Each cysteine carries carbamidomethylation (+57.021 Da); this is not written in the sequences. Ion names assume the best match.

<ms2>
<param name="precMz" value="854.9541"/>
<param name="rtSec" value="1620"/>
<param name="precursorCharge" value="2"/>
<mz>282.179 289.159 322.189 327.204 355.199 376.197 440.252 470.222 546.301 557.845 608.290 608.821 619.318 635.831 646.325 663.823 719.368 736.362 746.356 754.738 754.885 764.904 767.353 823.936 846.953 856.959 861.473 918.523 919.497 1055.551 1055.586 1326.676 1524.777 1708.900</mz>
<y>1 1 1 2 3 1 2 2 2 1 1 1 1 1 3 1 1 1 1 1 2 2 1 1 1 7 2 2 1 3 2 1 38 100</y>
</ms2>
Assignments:
289.159,y(3)
376.197,y(4)
546.301,y(6)
861.473,y(9)
1055.551,y(11)
1326.676,y(14)
1524.777,y(16)
282.179,b(3)
440.252,b(5)
608.821,b(13)-H2O^2+
1708.900,precursor
355.199,internal PTGV
470.222,internal PTGVD
Proposed sequence: AIPTGVDHGTITAVSGGR
Chance of being right: 99%
Competing matches: none
Modifications: none
Share of listed intensity explained: 81%
Protein match: Poly(A) polymerase/tRNA-nucleotidyltransferase (CCNA_00413, A0A0H3C6S6)
Residues: 74-91
Neutral mass: 1707.894 Da

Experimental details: Sample source (organism): Caulobacter vibrioides NA1000. Experimental condition: strain: NA1000; medium: PYE. Protease used: trypsin. The peptides were measured on timsTOF Pro.